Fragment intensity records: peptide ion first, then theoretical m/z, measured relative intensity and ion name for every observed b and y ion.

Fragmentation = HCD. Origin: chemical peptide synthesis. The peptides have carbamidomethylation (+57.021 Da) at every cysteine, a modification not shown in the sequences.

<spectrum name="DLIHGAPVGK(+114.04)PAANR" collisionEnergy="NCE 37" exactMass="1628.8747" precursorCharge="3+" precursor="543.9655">
<mz>175.119 229.118 240.134 264.648 289.162 352.690 360.199 385.717 431.236 479.261 528.289 536.283 607.320 704.373 770.427 803.441 827.448 860.462 926.517 1023.569 1151.628</mz>
<intensity>0.08 0.04 0.04 0.15 0.03 0.01 0.09 0.02 0.17 0.09 1.00 0.19 0.39 0.02 0.02 0.04 0.09 0.05 0.01 0.03 0.01</intensity>
<annotation>"y1" "b2" "b4 2+" "y5 2+" "y2" "b7 2+" "y3" "y6 2+" "y4" "b4" "y5" "b5" "b6" "b7" "y6" "b8" "y7" "b9" "y8" "y9" "y11"</annotation>
</spectrum>

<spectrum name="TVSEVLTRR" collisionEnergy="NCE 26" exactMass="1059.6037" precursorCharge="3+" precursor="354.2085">
<mz>175.119 201.123 322.714 387.235 430.751 480.285</mz>
<intensity>0.03 0.05 0.06 0.03 1.00 0.11</intensity>
<annotation>"y1" "b2" "y5 2+" "y6 2+" "y7 2+" "y8 2+"</annotation>
</spectrum>

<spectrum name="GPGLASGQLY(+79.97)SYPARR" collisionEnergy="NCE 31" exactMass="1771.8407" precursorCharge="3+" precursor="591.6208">
<mz>155.081 175.119 212.103 250.159 325.187 331.690 375.206 396.224 402.257 496.721 499.310 553.263 617.292 645.803 662.373 689.319 724.838 749.405 781.380 809.891 992.435 1105.519</mz>
<intensity>0.16 0.07 0.27 0.05 0.06 0.01 0.02 0.03 0.01 0.02 0.11 0.05 0.01 0.22 0.03 0.63 1.00 0.04 0.14 0.51 0.05 0.03</intensity>
<annotation>"b2" "y1" "b3" "y4 2+" "b4" "y5 2+" "y6 2+" "b5" "y3" "y7 2+" "y4" "y8 2+" "y9 2+" "y10 2+" "y5" "y11 2+" "y12 2+" "y6" "y13 2+" "y14 2+" "y7" "y8"</annotation>
</spectrum>

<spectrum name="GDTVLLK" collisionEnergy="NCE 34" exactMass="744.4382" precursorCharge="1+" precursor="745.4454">
<mz>147.113 173.056 260.197 274.103 373.172 373.281 472.349 486.256 573.397 599.340</mz>
<intensity>0.38 0.03 0.54 0.86 1.00 0.58 0.09 0.55 0.22 0.12</intensity>
<annotation>"y1" "b2" "y2" "b3" "b4" "y3" "y4" "b5" "y5" "b6"</annotation>
</spectrum>

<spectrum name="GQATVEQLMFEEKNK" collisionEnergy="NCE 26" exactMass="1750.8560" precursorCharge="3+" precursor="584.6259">
<mz>147.113 186.087 257.124 261.156 358.172 389.251 397.706 463.226 518.293 519.768 583.797 647.336 648.319 697.853 748.377 783.895 794.404 925.445 1038.529 1166.587 1295.630</mz>
<intensity>0.02 0.33 0.07 0.05 0.01 0.03 0.01 0.02 0.03 0.01 0.04 0.04 0.19 0.20 0.39 1.00 0.11 0.10 0.05 0.03 0.03</intensity>
<annotation>"y1" "b2" "b3" "y2" "b4" "y3" "y6 2+" "y7 2+" "y4" "y8 2+" "y9 2+" "y5" "y10 2+" "y11 2+" "y12 2+" "y13 2+" "y6" "y7" "y8" "y9" "y10"</annotation>
</spectrum>

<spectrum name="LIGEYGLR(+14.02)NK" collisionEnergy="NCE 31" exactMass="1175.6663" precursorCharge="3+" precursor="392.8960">
<mz>147.113 227.175 261.156 301.193 382.724 431.272 447.246 475.756 532.298 544.357 601.378 764.441 893.484 950.505</mz>
<intensity>0.04 0.06 0.06 0.11 0.69 0.11 0.08 0.62 0.19 0.12 1.00 0.77 0.07 0.25</intensity>
<annotation>"y1" "b2" "y2" "y5 2+" "y6 2+" "y3" "y7 2+" "y8 2+" "y9 2+" "y4" "y5" "y6" "y7" "y8"</annotation>
</spectrum>

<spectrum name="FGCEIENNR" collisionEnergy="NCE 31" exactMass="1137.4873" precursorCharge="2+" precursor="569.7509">
<mz>175.119 205.097 289.162 323.169 365.128 403.205 467.706 494.170 496.217 532.247 607.254 645.331 774.374 934.405 991.426</mz>
<intensity>0.08 0.17 0.07 0.02 0.31 0.26 0.22 0.14 0.02 0.83 0.01 1.00 0.69 0.30 0.61</intensity>
<annotation>"y1" "b2" "y2" "y5 2+" "b3" "y3" "y7 2+" "b4" "y8 2+" "y4" "b5" "y5" "y6" "y7" "y8"</annotation>
</spectrum>

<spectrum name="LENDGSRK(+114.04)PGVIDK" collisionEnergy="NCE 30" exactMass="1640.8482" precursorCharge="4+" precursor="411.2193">
<mz>147.113 188.116 237.650 243.134 262.140 314.687 357.177 371.884 375.224 386.683 390.891 429.233 435.756 460.913 467.248 472.204 474.292 499.255 507.752 510.262 513.806 529.225 531.314 557.322 584.789 585.833 628.366 643.347 690.865 700.368 772.358</mz>
<intensity>0.62 0.04 0.02 0.52 1.00 0.41 0.04 0.10 0.86 0.03 0.02 0.09 0.02 0.05 0.04 0.03 0.23 0.19 0.01 0.04 0.08 0.01 0.39 0.54 0.02 0.73 0.80 0.88 0.03 0.18 0.06</intensity>
<annotation>"y1" "y3 2+" "y4 2+" "b2" "y2" "y6 2+" "b3" "y9 3+" "y3" "b7 2+" "y10 3+" "y11 3+" "y7 2+" "b12 3+" "y12 3+" "b4" "y4" "b13 3+" "b8 2+" "y13 3+" "y8 2+" "b5" "y5" "y9 2+" "b10 2+" "y10 2+" "y6" "y11 2+" "b12 2+" "y12 2+" "b7"</annotation>
</spectrum>

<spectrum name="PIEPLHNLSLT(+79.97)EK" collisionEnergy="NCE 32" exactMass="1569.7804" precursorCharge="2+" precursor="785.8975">
<mz>147.113 211.144 276.155 340.187 550.324 616.308 687.382 884.412 914.509 1001.541 1021.471 1114.625 1231.608</mz>
<intensity>0.19 0.69 0.13 1.00 0.08 0.08 0.18 0.10 0.10 0.12 0.08 0.15 0.20</intensity>
<annotation>"y1" "b2" "y2" "b3" "b5" "y10 2+" "b6" "y7" "b8" "b9" "y8" "b10" "y10"</annotation>
</spectrum>

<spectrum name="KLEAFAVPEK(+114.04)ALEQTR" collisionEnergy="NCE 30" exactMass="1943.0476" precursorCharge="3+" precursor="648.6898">
<mz>175.119 242.186 276.167 371.229 404.225 442.266 480.267 533.268 544.788 589.334 593.315 614.340 642.849 646.352 660.372 717.389 759.440 851.942 959.527 985.535 1088.569 1185.622</mz>
<intensity>0.04 0.02 0.03 0.03 0.09 0.03 0.10 0.18 0.01 0.06 1.00 0.02 0.04 0.30 0.25 0.44 0.50 0.01 0.13 0.05 0.08 0.25</intensity>
<annotation>"y1" "b2" "y2" "b3" "y3" "b4" "y7 2+" "y4" "y8 2+" "b5" "y9 2+" "b10 2+" "y10 2+" "y5" "b6" "y6" "b7" "y14 2+" "y7" "b9" "y8" "y9"</annotation>
</spectrum>

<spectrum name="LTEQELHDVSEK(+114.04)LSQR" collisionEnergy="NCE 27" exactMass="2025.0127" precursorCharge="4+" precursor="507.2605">
<mz>175.119 215.139 252.150 303.178 373.219 390.210 437.741 481.257 503.294 508.583 530.791 546.277 561.620 588.304 601.283 604.634 638.317 641.302 656.834 713.376 745.432 777.897 841.926 874.474 961.506</mz>
<intensity>0.11 0.39 0.03 0.11 0.23 1.00 0.06 0.15 0.70 0.06 0.05 0.06 0.10 0.04 0.04 0.28 0.83 0.05 0.15 0.12 0.11 0.18 0.29 0.04 0.09</intensity>
<annotation>"y1" "b2" "y4 2+" "y2" "y5 2+" "y3" "y6 2+" "y7 2+" "y4" "b12 3+" "y8 2+" "b13 3+" "y13 3+" "y9 2+" "b5" "y14 3+" "y15 3+" "b11 2+" "y10 2+" "y11 2+" "y5" "y12 2+" "y13 2+" "y6" "y7"</annotation>
</spectrum>

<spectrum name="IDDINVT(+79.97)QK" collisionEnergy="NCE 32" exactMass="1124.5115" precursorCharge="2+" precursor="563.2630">
<mz>147.113 229.118 275.171 344.145 456.185 555.254 669.297 782.381 897.408 1012.435</mz>
<intensity>0.18 0.73 0.23 1.00 0.16 0.08 0.51 0.28 0.76 0.84</intensity>
<annotation>"y1" "b2" "y2" "b3" "y3" "y4" "y5" "y6" "y7" "y8"</annotation>
</spectrum>

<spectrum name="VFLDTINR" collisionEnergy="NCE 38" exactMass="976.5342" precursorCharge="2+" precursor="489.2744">
<mz>175.119 247.144 289.162 402.246 503.294 618.321 731.405 878.473</mz>
<intensity>0.20 0.35 0.09 0.09 0.81 0.77 1.00 0.28</intensity>
<annotation>"y1" "b2" "y2" "y3" "y4" "y5" "y6" "y7"</annotation>
</spectrum>

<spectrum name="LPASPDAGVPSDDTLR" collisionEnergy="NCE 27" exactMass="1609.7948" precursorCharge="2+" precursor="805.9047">
<mz>175.119 211.144 282.181 288.203 369.213 389.251 504.278 581.293 619.305 621.802 652.330 665.318 706.337 709.352 749.363 803.389 808.420 902.458 959.479 1030.516 1107.532 1145.543 1222.559 1242.596 1329.628 1400.665 1497.718</mz>
<intensity>0.04 0.16 0.14 0.01 0.39 0.10 0.09 0.07 0.01 0.22 0.07 0.13 0.02 0.03 0.61 1.00 0.20 0.07 0.25 0.21 0.02 0.08 0.01 0.75 0.15 0.15 0.02</intensity>
<annotation>"y1" "b2" "b3" "y2" "b4" "y3" "y4" "b6" "y5" "y12 2+" "b7" "y13 2+" "y6" "b8" "y15 2+" "y7" "b9" "y8" "y9" "y10" "b12" "y11" "b13" "y12" "y13" "y14" "y15"</annotation>
</spectrum>